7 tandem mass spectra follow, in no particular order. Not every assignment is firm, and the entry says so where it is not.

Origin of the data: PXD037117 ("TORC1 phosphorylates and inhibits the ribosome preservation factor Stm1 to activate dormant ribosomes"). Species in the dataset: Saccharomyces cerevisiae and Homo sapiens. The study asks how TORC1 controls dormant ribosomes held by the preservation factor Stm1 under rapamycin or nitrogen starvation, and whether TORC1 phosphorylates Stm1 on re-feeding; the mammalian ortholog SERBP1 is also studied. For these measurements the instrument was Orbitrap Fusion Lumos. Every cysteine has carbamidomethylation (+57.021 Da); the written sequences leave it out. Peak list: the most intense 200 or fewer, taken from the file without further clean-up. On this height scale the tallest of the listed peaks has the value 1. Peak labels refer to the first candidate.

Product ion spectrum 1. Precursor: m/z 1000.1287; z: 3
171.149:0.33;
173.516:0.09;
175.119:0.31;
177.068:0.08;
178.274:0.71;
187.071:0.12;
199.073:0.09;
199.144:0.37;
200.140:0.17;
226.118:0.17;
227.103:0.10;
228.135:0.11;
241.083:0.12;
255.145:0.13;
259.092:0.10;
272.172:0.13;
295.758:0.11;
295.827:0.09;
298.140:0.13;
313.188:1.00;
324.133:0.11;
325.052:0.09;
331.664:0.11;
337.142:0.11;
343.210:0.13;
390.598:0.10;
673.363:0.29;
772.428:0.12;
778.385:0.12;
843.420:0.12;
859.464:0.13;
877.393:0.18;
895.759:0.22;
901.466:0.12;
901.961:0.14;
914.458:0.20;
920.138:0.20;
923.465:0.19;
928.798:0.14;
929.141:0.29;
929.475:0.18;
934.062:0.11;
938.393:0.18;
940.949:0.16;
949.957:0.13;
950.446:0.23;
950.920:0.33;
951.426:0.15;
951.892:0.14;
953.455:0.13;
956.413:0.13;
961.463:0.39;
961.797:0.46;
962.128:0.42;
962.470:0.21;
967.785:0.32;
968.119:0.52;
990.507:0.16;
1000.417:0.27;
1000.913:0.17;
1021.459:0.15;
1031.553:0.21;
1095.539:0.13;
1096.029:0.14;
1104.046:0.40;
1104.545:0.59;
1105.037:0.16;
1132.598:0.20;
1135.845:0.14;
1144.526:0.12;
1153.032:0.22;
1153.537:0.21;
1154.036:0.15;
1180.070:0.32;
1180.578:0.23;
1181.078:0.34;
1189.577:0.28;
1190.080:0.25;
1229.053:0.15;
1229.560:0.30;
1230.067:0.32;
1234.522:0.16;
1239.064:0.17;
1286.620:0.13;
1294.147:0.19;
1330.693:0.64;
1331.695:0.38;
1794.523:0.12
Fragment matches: 175.119: y1 +R, 272.172: y2 +P, 343.210: y3 +A, 673.363: y7, 772.428: y8 +V, 859.464: y9 +S, 1031.553: y11 +TA, 1132.598: y12 +T, 1330.693: y14 +PT, 949.957: y19²⁺, 1153.032: y23²⁺, 199.144: b2 +VV, 313.188: b3 +N, 255.145: y2-NH3, 940.949: y19-H2O²⁺, 1104.046: y23-H3PO4²⁺, 1144.526: y23-NH3²⁺, 171.149: a2, 187.071: int(DA), 200.140: int(NI-CO), 228.135: int(NI), 324.133: int(HDA), 950.446: y19²⁺ M+1, 1104.545: y23-H3PO4²⁺ M+1, 1105.037: y23-H3PO4²⁺ M+2, 1153.537: y23²⁺ M+1, 1154.036: y23²⁺ M+2, 1331.695: y14 M+1
Matches:
- VVNITS(ph)PGHDASSRS(ph)PTTTASVSATAAPR (0.75)
- VVNIT(ph)SPGHDASSRS(ph)PTTTASVSATAAPR (0.10)
- VVNITS(ph)PGHDASS(ph)RSPTTTASVSATAAPR (0.05)
- VVNITS(ph)PGHDAS(ph)SRSPTTTASVSATAAPR (0.05)

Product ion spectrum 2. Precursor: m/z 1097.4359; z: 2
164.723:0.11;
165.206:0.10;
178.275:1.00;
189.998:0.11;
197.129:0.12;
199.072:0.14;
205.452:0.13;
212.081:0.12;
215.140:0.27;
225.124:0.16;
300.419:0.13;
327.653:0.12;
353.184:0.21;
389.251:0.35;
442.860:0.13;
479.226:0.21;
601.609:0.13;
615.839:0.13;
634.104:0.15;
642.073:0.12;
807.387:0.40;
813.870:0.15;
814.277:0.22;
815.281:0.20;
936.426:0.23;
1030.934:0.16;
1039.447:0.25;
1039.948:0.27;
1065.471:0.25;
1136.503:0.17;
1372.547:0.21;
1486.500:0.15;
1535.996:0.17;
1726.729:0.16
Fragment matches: no assignments
Matches: unassigned

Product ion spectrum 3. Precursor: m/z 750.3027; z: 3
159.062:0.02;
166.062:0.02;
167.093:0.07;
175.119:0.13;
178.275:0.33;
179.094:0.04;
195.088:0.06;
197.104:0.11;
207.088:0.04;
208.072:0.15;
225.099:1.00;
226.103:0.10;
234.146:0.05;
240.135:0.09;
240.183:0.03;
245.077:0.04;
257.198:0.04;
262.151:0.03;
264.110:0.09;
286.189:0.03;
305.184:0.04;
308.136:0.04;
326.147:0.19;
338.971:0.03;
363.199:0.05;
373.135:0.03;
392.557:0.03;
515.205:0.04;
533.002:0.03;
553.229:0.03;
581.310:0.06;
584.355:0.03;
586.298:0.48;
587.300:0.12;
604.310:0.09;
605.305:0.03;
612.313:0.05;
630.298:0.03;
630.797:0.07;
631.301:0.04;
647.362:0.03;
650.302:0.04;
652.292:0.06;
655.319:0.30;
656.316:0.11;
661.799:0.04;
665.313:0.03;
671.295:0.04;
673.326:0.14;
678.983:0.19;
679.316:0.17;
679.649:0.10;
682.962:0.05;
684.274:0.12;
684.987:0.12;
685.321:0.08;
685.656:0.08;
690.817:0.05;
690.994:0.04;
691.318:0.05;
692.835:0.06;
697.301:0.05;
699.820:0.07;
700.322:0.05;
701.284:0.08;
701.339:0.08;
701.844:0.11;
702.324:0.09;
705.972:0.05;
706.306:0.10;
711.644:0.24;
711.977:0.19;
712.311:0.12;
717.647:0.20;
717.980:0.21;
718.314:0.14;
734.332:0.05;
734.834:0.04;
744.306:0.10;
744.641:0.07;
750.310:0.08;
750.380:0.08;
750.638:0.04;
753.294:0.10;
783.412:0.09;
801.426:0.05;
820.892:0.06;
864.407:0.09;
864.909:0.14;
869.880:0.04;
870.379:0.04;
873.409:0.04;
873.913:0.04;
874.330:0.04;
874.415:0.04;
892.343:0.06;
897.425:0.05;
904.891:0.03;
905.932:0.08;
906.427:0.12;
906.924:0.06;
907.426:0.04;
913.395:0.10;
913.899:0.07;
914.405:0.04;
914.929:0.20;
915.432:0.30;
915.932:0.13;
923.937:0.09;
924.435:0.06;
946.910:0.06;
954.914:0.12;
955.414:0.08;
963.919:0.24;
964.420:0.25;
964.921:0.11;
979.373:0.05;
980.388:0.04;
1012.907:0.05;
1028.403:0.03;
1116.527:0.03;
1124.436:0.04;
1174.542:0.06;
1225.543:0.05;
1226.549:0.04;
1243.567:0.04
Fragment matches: 175.119: y1 +R, 262.151: y2 +S, 363.199: y3 +T, 684.274: y6 +PGS(ph), 1012.907: y17²⁺, 225.099: b2 +SH, 326.147: b3 +T, 892.343: b8, 586.298: y6-H3PO4, 673.326: y7-H3PO4, 753.294: y7-H2O, 801.426: y8-H3PO4, 630.298: y11-H3PO4²⁺, 869.880: y15-H3PO4²⁺, 913.395: y16-H3PO4²⁺, 963.919: y17-H3PO4²⁺, 308.136: b3-H2O, 874.330: b8-H2O, 1124.436: b10-H3PO4, 690.817: b12-H3PO4²⁺, 734.332: b13-H3PO4²⁺, 197.104: a2, 717.647: p-H3PO4³⁺, 744.306: p-H2O³⁺, 750.310: p³⁺, 226.103: b2 M+1, 587.300: y6-H3PO4 M+1, 691.318: b12-H3PO4²⁺ M+1, 717.980: p-H3PO4³⁺ M+1, 718.314: p-H3PO4³⁺ M+2, 734.834: b13-H3PO4²⁺ M+1, 744.641: p-H2O³⁺ M+1, 750.638: p³⁺ M+1, 870.379: y15-H3PO4²⁺ M+1, 913.899: y16-H3PO4²⁺ M+1, 914.405: y16-H3PO4²⁺ M+2, 964.420: y17-H3PO4²⁺ M+1, 964.921: y17-H3PO4²⁺ M+2
Matches:
- SHTSSNYDS(ph)YKKSPGS(ph)TSR (0.70)
- SHTSSNYDSYKKS(ph)PGS(ph)TSR (0.15)

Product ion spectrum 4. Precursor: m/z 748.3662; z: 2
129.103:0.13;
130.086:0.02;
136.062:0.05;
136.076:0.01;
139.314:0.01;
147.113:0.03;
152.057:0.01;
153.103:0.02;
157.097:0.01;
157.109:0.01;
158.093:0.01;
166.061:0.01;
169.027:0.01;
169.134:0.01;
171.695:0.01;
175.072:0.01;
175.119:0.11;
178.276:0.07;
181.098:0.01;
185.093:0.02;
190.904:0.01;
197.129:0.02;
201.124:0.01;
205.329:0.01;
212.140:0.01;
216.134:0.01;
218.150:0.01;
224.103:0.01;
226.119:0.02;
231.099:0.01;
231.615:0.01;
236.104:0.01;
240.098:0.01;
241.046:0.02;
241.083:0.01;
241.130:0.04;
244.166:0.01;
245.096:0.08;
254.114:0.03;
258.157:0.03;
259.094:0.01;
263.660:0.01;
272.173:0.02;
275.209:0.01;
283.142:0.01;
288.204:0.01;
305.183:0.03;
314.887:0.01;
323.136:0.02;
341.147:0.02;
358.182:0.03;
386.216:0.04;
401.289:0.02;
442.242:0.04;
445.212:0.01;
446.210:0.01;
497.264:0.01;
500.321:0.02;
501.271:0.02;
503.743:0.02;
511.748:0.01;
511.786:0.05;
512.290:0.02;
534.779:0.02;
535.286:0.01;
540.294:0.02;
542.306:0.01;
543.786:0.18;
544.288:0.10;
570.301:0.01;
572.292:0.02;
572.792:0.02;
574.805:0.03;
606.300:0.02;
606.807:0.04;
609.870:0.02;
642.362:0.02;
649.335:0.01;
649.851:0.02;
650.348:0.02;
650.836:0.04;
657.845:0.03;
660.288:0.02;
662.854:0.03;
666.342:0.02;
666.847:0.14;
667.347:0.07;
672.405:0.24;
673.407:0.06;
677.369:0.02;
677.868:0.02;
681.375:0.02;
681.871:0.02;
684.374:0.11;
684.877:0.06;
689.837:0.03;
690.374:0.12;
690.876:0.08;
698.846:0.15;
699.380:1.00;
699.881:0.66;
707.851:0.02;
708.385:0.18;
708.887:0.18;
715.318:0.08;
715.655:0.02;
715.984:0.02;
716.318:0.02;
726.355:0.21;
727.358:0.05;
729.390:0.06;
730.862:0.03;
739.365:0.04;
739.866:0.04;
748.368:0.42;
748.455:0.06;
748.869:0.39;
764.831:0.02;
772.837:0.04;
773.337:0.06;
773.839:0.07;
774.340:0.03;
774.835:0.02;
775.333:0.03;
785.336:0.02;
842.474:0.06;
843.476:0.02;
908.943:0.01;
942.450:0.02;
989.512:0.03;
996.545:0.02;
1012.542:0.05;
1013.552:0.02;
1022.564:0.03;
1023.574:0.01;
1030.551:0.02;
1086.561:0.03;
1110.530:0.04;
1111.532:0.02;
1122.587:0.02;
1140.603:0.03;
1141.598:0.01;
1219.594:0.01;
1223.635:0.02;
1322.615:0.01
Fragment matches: 175.119: y1 +R, 288.204: y2 +I, 401.289: y3 +I, 672.405: y6 +PSS, 1110.530: y10, 258.157: b2 +TR, 386.216: b3 +Q, 570.301: b5 +PS, 157.109: y1-H2O, 158.093: y1-NH3, 1012.542: y10-H3PO4, 1140.603: y11-H3PO4, 241.130: b2-NH3, 726.355: b7-H3PO4, 1223.635: b12-H3PO4, 542.306: a5, 699.380: p-H3PO4²⁺, 739.365: p-H2O²⁺, 748.368: p²⁺, 673.407: y6 M+1, 699.881: p-H3PO4²⁺ M+1, 727.358: b7-H3PO4 M+1, 739.866: p-H2O²⁺ M+1, 748.869: p²⁺ M+1, 1013.552: y10-H3PO4 M+1, 1111.532: y10 M+1, 1141.598: y11-H3PO4 M+1
Matches:
- TRQPSSS(ph)PSSIIR (0.90)
- TRQPSS(ph)SPSSIIR (0.10)
PTMs: phosphorylation on S7
Elemental formula: C58H103N20O24P
Order not shown by the fragments: T1-R2, P4-S5, S6-S7, P8-S10

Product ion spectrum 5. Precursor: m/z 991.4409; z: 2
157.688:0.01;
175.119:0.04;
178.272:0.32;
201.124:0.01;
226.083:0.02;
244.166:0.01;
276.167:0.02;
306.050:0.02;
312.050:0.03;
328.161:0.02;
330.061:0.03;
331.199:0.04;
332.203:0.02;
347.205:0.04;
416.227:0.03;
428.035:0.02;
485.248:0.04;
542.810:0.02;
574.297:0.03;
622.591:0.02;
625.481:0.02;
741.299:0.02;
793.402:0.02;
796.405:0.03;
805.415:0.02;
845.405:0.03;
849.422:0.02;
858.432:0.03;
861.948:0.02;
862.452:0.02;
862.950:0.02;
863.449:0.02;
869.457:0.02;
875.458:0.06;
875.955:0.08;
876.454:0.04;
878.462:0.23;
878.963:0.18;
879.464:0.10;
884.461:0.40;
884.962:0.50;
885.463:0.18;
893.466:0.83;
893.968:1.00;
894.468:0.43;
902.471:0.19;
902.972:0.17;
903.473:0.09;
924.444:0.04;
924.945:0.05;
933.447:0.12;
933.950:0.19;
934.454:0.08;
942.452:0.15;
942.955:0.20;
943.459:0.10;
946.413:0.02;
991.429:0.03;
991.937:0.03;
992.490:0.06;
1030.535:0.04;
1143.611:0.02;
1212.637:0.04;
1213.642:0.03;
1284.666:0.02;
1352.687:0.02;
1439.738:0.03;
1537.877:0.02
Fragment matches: no assignments
Matches: unknown

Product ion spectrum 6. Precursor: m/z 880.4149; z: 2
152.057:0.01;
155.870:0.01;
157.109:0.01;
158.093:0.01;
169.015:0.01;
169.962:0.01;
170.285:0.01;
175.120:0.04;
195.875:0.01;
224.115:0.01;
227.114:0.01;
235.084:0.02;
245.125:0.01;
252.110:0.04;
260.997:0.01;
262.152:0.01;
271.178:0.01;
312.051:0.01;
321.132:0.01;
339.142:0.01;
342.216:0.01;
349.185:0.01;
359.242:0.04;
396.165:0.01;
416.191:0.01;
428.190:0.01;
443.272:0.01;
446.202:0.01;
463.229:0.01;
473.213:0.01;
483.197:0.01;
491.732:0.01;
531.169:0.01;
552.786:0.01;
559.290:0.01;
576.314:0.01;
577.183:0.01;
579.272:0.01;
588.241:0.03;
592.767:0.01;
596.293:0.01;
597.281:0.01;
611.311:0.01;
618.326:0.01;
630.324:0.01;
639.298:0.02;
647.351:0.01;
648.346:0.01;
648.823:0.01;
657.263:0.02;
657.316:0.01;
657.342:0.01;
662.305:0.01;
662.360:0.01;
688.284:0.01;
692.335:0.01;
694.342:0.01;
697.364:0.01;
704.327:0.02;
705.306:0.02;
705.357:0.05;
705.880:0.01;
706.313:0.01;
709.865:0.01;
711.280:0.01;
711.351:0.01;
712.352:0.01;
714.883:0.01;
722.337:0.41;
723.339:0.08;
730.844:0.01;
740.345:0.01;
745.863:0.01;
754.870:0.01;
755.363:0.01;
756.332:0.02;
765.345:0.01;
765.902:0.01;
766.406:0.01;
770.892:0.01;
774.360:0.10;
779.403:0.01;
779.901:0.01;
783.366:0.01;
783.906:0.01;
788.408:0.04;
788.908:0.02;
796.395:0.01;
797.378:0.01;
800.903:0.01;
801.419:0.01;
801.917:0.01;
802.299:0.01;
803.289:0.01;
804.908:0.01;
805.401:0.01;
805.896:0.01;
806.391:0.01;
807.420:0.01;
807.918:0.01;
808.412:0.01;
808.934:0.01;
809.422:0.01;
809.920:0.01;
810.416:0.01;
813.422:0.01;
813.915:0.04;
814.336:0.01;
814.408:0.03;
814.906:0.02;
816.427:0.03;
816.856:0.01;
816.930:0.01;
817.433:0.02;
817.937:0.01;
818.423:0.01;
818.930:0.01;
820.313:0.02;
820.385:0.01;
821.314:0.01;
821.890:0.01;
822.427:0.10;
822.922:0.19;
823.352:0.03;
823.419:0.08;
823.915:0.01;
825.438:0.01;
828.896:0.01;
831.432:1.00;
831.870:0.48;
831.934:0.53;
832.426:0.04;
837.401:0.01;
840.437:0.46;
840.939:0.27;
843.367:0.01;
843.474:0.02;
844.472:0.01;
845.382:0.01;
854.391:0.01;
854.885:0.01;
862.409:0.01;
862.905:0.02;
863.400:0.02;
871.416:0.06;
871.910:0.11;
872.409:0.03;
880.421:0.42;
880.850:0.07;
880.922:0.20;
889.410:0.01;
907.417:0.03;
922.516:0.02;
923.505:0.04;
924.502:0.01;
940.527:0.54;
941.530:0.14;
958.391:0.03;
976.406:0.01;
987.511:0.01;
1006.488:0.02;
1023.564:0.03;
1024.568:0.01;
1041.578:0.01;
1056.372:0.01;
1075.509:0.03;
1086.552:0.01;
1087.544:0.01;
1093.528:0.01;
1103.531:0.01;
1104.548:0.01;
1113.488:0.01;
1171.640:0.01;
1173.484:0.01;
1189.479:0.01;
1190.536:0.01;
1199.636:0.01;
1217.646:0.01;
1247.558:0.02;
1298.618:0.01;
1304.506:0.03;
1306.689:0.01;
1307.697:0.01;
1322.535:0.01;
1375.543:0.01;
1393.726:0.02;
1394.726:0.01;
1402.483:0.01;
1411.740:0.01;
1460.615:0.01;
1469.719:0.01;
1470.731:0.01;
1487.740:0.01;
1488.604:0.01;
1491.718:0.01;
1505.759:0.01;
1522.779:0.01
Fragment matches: 175.120: y1 +R, 262.152: y2 +S, 349.185: y3 +S, 463.229: y4 +N, 576.314: y5 +L, 647.351: y6 +A, 843.474: y8 +PV, 940.527: y9 +P, 711.351: y13²⁺, 754.870: y14²⁺ +S, 252.110: b2 +NH, 339.142: b3 +S, 396.165: b4 +G, 483.197: b5 +S, 639.298: b6 +R, 820.313: b7 +T(ph), 1113.488: b10 +PPV, 592.767: b11²⁺ +A, 157.109: y1-H2O, 158.093: y1-NH3, 245.125: y2-NH3, 446.202: y4-NH3, 559.290: y5-NH3, 630.324: y6-NH3, 922.516: y9-H2O, 923.505: y9-NH3, 1023.564: y10-H3PO4, 1103.531: y10-H2O, 662.360: y13-H3PO4²⁺, 705.880: y14-H3PO4²⁺, 745.863: y14-H2O²⁺, 235.084: b2-NH3, 321.132: b3-H2O, 722.337: b7-H3PO4, 802.299: b7-H2O, 803.289: b7-NH3, 1086.552: b11-H3PO4, 1199.636: b12-H3PO4, 657.342: b13-H3PO4²⁺, 1487.740: b15-H3PO4, 224.115: a2, 611.311: a6, 831.432: p-H3PO4²⁺, 871.416: p-H2O²⁺, 871.910: p-NH3²⁺, 880.421: p²⁺, 648.346: y6 M+1, 723.339: b7-H3PO4 M+1, 755.363: y14²⁺ M+1, 821.314: b7 M+1, 831.934: p-H3PO4²⁺ M+1, 832.426: p-H3PO4²⁺ M+2, 844.472: y8 M+1, 872.409: p-NH3²⁺ M+1, 880.922: p²⁺ M+1, 924.502: y9-NH3 M+1, 941.530: y9 M+1, 1024.568: y10-H3PO4 M+1, 1087.544: b11-H3PO4 M+1, 1104.548: y10-H2O M+1
Matches:
- NHSGSRT(ph)PPVALNSSR (0.99)
PTMs: phosphorylation on T7
Elemental formula: C68H115N26O27P
Order not shown by the fragments: N1-H2, P9-V10

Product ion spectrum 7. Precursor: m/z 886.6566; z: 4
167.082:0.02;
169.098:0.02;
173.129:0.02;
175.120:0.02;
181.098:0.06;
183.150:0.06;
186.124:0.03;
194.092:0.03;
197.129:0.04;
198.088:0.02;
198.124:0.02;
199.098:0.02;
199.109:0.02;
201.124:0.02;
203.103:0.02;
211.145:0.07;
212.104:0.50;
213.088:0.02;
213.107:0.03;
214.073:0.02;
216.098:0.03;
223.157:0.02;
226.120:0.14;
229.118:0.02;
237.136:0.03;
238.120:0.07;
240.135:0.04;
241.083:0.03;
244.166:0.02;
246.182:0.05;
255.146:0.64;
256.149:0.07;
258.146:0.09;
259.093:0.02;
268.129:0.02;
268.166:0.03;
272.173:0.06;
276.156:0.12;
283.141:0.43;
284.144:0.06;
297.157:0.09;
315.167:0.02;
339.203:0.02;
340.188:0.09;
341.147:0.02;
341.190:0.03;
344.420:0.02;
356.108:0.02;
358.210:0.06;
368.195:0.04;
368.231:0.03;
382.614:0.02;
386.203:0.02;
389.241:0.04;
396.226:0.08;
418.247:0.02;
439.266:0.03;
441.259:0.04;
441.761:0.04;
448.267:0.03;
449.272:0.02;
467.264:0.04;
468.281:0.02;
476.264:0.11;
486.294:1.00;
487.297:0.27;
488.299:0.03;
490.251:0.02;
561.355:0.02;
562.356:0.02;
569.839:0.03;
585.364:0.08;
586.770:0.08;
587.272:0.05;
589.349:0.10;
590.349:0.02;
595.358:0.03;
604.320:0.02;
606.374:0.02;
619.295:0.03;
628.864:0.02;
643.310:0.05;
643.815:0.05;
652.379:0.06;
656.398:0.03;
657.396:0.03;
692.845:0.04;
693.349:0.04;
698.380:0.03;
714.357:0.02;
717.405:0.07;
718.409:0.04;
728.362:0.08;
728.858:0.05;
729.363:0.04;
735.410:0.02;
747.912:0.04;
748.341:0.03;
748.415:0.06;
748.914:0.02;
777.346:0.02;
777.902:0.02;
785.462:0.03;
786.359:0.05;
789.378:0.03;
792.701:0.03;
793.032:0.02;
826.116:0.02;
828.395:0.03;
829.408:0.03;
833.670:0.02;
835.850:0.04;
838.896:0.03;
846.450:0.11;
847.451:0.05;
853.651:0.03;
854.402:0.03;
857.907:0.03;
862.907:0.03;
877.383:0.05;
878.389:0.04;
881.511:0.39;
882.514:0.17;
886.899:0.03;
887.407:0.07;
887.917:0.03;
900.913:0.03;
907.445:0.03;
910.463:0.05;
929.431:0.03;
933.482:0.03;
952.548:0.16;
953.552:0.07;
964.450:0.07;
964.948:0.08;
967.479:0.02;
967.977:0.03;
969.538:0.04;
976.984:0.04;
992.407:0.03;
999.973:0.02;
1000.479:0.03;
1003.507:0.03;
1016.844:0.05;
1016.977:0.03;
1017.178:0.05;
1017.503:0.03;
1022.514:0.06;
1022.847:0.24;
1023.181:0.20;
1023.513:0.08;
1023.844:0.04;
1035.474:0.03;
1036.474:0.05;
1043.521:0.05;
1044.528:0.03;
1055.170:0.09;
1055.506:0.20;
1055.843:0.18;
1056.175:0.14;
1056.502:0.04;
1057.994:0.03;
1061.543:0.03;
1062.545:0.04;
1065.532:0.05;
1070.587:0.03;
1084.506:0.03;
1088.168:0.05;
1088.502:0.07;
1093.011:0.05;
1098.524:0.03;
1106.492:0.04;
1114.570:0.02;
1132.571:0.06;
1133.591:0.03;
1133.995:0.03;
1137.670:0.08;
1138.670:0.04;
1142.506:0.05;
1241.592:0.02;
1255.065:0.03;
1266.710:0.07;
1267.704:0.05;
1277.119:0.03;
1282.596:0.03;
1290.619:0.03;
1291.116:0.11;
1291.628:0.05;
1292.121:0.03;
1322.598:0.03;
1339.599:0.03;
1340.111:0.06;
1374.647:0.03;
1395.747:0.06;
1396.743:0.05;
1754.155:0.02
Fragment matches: 276.156: y2 +EK, 389.241: y3 +L, 486.294: y4 +P, 585.364: y5 +V, 656.398: y6 +A, 881.511: y8 +PQ, 441.259: y8²⁺, 952.548: y9 +A, 1137.670: y11 +GK, 1266.710: y12 +E, 1395.747: y13 +E, 698.380: y13²⁺, 747.912: y14²⁺ +V, 1036.474: y28³⁺, 212.104: b3 +GPG, 283.141: b4 +A, 258.146: y2-H2O, 468.281: y4-H2O, 194.092: b3-H2O, 255.146: a4, 169.098: int(AP), 183.150: int(PL-CO), 186.124: int(GK), 197.129: int(VP), 198.124: int(PQ-CO), 201.124: int(VE-CO), 211.145: int(PL), 226.120: int(PQ), 229.118: int(VE), 241.083: int(EE-H2O), 259.093: int(EE), 268.166: int(PGL), 297.157: int(APQ), 315.167: int(EGK), 339.203: int(APGL), 340.188: int(PLE), 368.195: int(APQA), 386.203: int(EGKA), 396.226: int(PQAV), 476.264: int(PGLAH), 589.349: int(PGLAHL), 213.107: b3 M+1, 256.149: a4 M+1, 284.144: b4 M+1, 341.190: int(PLE) M+1, 441.761: y8²⁺ M+1, 487.297: y4 M+1, 488.299: y4 M+2, 590.349: int(PGLAHL) M+1, 748.415: y14²⁺ M+1, 748.914: y14²⁺ M+2, 882.514: y8 M+1, 953.552: y9 M+1, 1138.670: y11 M+1, 1267.704: y12 M+1, 1396.743: y13 M+1
Matches:
- GPGAPGLAHLQES(ph)QAGS(ph)DTDVEEGKAPQAVPLEK (0.50)
- GPGAPGLAHLQES(ph)QAGSDT(ph)DVEEGKAPQAVPLEK (0.25)
- GPGAPGLAHLQESQAGS(ph)DT(ph)DVEEGKAPQAVPLEK (0.15)